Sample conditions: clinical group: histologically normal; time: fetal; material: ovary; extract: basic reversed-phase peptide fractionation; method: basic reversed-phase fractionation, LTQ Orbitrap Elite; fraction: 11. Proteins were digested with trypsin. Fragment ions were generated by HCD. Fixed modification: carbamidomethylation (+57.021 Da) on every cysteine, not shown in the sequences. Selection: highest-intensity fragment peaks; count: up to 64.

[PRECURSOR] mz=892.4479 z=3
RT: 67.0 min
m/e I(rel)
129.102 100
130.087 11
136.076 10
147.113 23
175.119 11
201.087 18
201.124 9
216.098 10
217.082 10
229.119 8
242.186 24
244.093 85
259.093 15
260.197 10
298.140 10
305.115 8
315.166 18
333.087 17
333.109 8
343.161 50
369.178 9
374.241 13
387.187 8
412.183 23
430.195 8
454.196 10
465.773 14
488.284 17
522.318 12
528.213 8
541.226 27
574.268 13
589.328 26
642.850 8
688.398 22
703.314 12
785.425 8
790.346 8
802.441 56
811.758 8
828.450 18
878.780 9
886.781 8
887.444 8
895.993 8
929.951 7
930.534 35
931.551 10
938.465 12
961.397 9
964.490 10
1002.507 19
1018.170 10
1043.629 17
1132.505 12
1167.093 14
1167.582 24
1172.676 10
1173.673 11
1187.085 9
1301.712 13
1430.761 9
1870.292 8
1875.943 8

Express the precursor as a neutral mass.
The value is 2674.322 Da, the product of (m/z − 1.00728) and 3.

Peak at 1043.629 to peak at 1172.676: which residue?
gap=129.047; residue=glutamate (E); residue mass=129.043

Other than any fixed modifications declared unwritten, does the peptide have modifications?
Yes. Present: carbamylation on the N-terminus.

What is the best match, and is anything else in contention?
(+43.01)-AEVSELKCGDLEEELKNVTNNLK (0.99)

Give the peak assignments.
ion	m/z
y1	147.113
y2	260.197
y3	374.241
y4	488.284
y5	589.328
y6	688.398
y7	802.441
y8	930.534
y8++	465.773
y9	1043.629
y9++	522.318
y10	1172.676
y11	1301.712
y12	1430.761
y16	1875.943
y16++	938.465
y17++	1002.507
y20++	1167.093
b2	244.093
b3	343.161
b4	430.195
b10	1132.505
y1-H2O	129.102
y1-NH3	130.087
y2-H2O	242.186
y7-NH3	785.425
y11-NH3++	642.850
y16-NH3++	929.951
b4-H2O	412.183
b5-H2O	541.226
a2	216.098
a3	315.166
prec-NH3+++	886.781
internal-VT	201.124
internal-SE	217.082
internal-EV	229.119
internal-EE	259.093
internal-CGD	333.087
y10 iso1	1173.673

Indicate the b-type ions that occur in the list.
b2, b3, b4 and b10.

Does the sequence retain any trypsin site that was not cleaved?
The missed-cleavage count is 2, with no cut after K7 and K16.